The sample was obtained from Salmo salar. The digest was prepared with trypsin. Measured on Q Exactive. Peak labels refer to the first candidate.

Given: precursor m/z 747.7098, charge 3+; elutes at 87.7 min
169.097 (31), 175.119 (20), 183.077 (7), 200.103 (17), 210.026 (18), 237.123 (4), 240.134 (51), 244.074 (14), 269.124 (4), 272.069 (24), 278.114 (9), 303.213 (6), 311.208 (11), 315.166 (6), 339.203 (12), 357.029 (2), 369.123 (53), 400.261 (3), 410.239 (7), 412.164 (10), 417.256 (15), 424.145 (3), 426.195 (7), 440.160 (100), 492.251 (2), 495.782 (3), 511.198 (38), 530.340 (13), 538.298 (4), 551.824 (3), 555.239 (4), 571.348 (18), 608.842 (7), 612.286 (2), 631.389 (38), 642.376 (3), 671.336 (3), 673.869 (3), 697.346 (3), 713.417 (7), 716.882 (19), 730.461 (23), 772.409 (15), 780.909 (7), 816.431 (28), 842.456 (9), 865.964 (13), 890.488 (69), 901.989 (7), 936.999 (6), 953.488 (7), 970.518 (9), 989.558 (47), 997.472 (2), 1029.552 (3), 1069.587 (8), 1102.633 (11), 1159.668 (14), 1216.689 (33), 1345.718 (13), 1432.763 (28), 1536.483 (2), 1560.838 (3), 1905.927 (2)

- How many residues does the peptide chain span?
  21 amino acid residues.

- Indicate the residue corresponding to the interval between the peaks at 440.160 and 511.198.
  Observed difference: 71.038. Matching residue: alanine (A). Residue mass: 71.037.

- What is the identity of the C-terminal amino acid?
  R, arginine.

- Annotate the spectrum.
  y1 at 175.12, y2 at 303.21, y3 at 417.26, y4 at 530.34, y5 at 631.39, y6 at 730.46, y7 at 890.49, y8 at 989.56, y9 at 1102.63, y9^2 at 551.82, y10 at 1159.67, y11 at 1216.69, y11^2 at 608.84, y12 at 1345.72, y13 at 1432.76, y13^2 at 716.88, y14 at 1560.84, y14^2 at 780.91, y15^2 at 816.43, y16^2 at 865.96, y18^2 at 937.00, b2 at 272.07, b3 at 369.12, b4 at 440.16, b5 at 511.20, y14-NH3^2 at 772.41, a2 at 244.07, a4 at 412.16, int PA at 169.10, int AQ at 200.10, int PAA at 240.13, int PAAV at 339.20, int PAAVA at 410.24, int PAAVAQ at 538.30

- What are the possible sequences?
  [-17.0265]-QC[+57.0215]PAAVAQSEGGLVC[+57.0215]VTINKR (99%)

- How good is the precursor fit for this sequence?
  theoretical_mz=747.7087; error=+1.5 ppm.

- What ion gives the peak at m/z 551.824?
  m/z: 551.824 | Ion: y9^2 | Description: the last 9 residues (LVCVTINKR), charge 2+

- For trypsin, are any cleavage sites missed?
  1 found, after K20.